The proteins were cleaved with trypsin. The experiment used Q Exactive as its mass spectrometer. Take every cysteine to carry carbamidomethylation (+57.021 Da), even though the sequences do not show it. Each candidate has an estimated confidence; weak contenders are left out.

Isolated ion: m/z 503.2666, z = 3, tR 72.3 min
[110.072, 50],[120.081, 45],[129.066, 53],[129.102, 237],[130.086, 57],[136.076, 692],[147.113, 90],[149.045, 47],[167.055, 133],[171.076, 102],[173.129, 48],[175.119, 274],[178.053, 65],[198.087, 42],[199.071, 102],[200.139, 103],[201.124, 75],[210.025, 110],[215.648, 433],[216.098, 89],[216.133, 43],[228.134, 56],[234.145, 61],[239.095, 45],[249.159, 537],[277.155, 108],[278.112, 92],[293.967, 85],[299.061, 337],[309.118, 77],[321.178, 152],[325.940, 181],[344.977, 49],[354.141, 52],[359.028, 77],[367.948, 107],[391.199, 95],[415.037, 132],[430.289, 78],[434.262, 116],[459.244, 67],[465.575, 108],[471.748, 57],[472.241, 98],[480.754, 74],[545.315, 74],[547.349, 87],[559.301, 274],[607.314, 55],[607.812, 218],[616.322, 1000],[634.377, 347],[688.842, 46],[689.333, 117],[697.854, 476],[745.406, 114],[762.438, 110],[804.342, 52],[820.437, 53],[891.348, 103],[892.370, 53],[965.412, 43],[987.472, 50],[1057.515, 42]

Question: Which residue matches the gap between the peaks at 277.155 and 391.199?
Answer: The gap comes to 114.044. The residue that fits is asparagine (N), residue mass 114.043.

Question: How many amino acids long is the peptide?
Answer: 12 residues.

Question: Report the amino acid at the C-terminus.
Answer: Residue: arginine (R).

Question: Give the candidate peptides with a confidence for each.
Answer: LYNLSKEDDVRR
Confidence: very high

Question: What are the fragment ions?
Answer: y1 +R 175.119, y3 +VR 430.289, y3²⁺ 215.648, y4 +D 545.315, y7²⁺ +KED 459.244, y9²⁺ +LS 559.301, y10²⁺ +N 616.322, y11²⁺ +Y 697.854, y11³⁺ 465.575, b2 +LY 277.155, b3 +N 391.199, y10-H2O²⁺ 607.314, y10-NH3²⁺ 607.812, a2 249.159, int(LS-CO) 173.129, int(NL-CO) 200.139, int(LS) 201.124, int(SK) 216.133, int(NL) 228.134, int(YN) 278.112, Y immonium 136.076